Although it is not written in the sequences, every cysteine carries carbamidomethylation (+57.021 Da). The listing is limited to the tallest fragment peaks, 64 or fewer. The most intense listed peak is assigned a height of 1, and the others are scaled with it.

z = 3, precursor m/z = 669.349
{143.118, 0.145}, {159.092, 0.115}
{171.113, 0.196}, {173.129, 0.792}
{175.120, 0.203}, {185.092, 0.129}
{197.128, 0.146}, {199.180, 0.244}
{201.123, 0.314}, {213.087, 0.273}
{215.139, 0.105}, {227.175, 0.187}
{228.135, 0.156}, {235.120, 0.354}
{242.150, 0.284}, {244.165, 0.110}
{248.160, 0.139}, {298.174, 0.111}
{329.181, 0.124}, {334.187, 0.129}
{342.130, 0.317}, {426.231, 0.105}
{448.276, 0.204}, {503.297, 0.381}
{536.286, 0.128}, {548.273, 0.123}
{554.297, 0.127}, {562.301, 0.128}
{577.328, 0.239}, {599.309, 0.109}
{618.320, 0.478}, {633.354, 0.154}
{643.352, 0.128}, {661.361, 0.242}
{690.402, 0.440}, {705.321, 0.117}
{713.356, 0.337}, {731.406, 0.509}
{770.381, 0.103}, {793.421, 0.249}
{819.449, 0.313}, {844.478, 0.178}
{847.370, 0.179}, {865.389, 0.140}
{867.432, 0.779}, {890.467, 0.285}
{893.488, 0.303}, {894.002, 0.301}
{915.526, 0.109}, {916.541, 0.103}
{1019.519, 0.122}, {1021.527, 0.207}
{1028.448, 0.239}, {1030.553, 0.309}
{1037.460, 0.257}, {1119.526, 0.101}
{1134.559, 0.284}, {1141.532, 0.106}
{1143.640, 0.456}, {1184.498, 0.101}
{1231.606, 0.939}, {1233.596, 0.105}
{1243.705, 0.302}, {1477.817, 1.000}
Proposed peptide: LLEFTGIPDEAEIESLTK selected as M+1
How sure: highly likely, 90%
Monoisotopic mass: 2004.0303 Da; Explained intensity: 25%; Measured neutral mass: 2005.025 Da (M+1 peak); Stretches of unproven order: E3-G6, S15-L16, T17-K18
Marked peaks:
1231.61,y11
690.40,y6
342.13,int. PDE
819.45,y7
890.47,y8
1134.56,y10
199.18,a2
661.36,b6
577.33,y5
448.28,y4
227.18,b2
248.16,y2
643.35,b6-H2O
1019.52,y9

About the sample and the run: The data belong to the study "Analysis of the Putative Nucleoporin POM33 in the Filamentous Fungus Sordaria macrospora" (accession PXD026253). Organism: Sordaria macrospora. The study asks which proteins interact with the putative nucleoporin POM33 in Sordaria macrospora, and whether it anchors the STRIPAK complex. TagRFP-T pulldowns from a POM33-TagRFP-T complemented deletion strain were compared with a free TagRFP-T control strain, with three biological replicates in two independent experiments, followed by label-free quantification. Sample conditions: material: mycelium; medium: biomalt maize medium (BMM), liquid; time: 3 days growth; extract: anti-TagRFP-T pulldown, in-gel tryptic digest. Cleavage enzyme: trypsin. Acquisition instrument: Q Exactive HF. Fragments with a clear isotope pattern were recalculated as singly charged ions.